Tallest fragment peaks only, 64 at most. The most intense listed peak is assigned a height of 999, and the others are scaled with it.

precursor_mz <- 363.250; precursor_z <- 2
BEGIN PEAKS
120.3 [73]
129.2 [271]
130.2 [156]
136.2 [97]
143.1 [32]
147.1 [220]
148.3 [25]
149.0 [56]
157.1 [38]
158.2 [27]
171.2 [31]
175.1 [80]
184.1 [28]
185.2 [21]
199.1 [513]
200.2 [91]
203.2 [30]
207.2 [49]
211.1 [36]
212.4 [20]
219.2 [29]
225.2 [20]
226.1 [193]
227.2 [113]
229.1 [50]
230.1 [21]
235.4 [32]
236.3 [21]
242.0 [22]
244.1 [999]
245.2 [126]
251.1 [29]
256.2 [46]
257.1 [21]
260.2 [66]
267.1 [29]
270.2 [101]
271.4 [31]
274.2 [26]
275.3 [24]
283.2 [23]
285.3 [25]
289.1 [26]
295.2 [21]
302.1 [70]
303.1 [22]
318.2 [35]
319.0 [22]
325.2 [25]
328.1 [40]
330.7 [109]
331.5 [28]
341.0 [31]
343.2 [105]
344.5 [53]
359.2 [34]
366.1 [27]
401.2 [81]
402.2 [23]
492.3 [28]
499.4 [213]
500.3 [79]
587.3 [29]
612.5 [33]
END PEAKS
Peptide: LLGVVPK
Conf.: 0.99
Other candidates: n/a
Mods: none
Monoisotopic mass: 724.4847 Da
Share of listed intensity explained: 50%
Species: Methylorubrum extorquens
Assigned peaks: 244.1 (y2), 199.1 (a2), 147.1 (y1), 499.4 (y5), 226.1 (y2-18), 227.2 (b2), 343.2 (y3), 500.3 (y5 isotope), 256.2 (a3), 612.5 (y6), 325.2 (y3-18)

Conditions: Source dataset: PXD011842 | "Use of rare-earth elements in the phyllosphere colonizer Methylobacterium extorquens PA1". The sample is from Methylorubrum extorquens PA1. The sample: strain: PA1; material: bacterial cells. The proteins had been digested by trypsin. Which instrument and fragmentation? Orbitrap Fusion and HCD. MS2 resolution: low (0.5 m/z tolerance).